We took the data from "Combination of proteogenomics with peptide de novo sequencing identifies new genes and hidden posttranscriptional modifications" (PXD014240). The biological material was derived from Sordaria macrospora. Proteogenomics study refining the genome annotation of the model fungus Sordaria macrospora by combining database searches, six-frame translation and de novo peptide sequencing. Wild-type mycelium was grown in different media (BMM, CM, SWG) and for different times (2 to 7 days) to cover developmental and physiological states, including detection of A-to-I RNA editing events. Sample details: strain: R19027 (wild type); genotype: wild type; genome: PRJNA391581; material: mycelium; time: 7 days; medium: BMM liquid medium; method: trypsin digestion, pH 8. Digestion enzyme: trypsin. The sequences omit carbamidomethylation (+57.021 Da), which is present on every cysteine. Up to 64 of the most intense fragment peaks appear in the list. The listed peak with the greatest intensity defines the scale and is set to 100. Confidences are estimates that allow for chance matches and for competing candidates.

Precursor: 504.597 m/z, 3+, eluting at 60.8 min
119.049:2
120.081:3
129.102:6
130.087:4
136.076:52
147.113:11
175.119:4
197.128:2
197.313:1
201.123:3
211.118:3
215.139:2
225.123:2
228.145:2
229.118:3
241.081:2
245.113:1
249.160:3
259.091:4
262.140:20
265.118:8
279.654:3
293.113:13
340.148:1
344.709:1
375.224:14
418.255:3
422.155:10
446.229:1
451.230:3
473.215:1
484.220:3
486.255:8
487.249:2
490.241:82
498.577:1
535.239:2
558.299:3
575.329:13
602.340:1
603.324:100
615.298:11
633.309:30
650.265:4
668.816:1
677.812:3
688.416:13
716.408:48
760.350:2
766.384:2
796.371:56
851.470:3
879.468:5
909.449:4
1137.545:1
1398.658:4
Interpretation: ARFDLLYEELDK
Confidence: 99%
Other contenders: -
Molecular formula: C69H106N16O22
Bonds covered: 8 of 11
Precursor neutral mass: 1510.769 Da
Peak assignments: y1 +K = 147.113 | y2 +D = 262.140 | y3 +L = 375.224 | y5 +EE = 633.309 | y6 +Y = 796.371 | y7 +L = 909.449 | b2 +AR = 228.145 | b4 +FD = 490.241 | b5 +L = 603.324 | b6 +L = 716.408 | b7 +Y = 879.468 | y1-H2O = 129.102 | y1-NH3 = 130.087 | y2-NH3 = 245.113 | y4-H2O = 486.255 | y5-H2O = 615.298 | y7-H2O^2 = 446.229 | b2-NH3 = 211.118 | b4-NH3 = 473.215 | a5 = 575.329 | a6 = 688.416 | internal-DL-CO = 201.123 | internal-DL = 229.118 | internal-EE-H2O = 241.081 | internal-EE = 259.091 | internal-YE-CO = 265.118 | internal-YE = 293.113 | internal-YEE = 422.155 | internal-LYEE = 535.239 | immonium F = 120.081 | immonium Y = 136.076